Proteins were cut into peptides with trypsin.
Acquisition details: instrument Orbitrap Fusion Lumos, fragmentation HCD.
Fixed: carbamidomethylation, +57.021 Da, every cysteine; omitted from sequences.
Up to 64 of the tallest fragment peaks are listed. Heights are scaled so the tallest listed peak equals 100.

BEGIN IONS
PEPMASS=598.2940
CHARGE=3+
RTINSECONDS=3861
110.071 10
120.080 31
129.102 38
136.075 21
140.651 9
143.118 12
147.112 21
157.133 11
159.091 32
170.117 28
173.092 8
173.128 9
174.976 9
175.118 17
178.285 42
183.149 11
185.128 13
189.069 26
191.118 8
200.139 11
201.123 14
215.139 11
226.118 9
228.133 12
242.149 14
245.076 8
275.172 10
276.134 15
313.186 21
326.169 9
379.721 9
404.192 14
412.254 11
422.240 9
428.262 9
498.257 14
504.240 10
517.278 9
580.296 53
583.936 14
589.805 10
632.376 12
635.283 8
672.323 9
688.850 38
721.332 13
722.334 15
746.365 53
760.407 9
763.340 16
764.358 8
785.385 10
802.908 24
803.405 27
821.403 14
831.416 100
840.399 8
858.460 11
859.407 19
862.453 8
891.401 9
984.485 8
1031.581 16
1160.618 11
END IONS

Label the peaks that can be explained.
120.080 (imm F), 129.102 (y1-18), 147.112 (y1), 159.091 (imm W), 189.069 (b2), 275.172 (y2), 422.240 (y3), 632.376 (y5), 688.850 (y11^2), 746.365 (y12^2), 802.908 (y13^2), 803.405 (y13^2 M+1), 831.416 (y14^2), 1031.581 (y8), 1160.618 (y9)

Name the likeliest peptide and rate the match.
MGLDSEEGWRPLFQK
Certainty: high

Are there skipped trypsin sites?
Zero.

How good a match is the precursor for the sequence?
Computed m/z 598.2944, giving -0.7 ppm error.

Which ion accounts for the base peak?
The m/z 831.416 peak is y14^2, meaning the last 14 residues (GLDSEEGWRPLFQK), charge 2+.